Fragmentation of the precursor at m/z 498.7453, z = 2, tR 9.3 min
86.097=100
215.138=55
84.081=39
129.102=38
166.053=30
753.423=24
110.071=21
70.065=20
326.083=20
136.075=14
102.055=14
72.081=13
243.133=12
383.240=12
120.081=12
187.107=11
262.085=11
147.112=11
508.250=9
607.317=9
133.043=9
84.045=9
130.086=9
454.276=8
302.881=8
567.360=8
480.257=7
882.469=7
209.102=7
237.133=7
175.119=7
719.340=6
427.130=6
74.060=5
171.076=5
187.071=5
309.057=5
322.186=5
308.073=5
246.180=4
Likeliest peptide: KQVTLTC[Carbamidomethyl]M[Oxidation] (0.50)
Observed mass: 995.476 Da
Annotated peaks: y1 = 166.05; y2 = 326.08; y3 = 427.13; y1-CH4SO = 102.06; y2-CH4SO = 262.09; y2-H2O = 308.07; imm. V = 72.08; imm. T = 74.06; imm. Q-NH3 = 84.05; imm. K-NH3 = 84.08; imm. L/I = 86.10; imm. C(cam) = 133.04

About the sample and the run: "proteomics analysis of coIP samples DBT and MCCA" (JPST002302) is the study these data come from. Species sampled: Mus musculus. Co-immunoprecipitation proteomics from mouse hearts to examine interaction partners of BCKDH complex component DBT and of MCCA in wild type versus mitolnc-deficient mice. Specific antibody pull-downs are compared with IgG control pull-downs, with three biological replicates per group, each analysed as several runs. The sample: genotype: wild type; treatment: anti-MCCA antibody pull-down. The proteins underwent trypsin digestion. How were the spectra acquired? On Q Exactive, using HCD.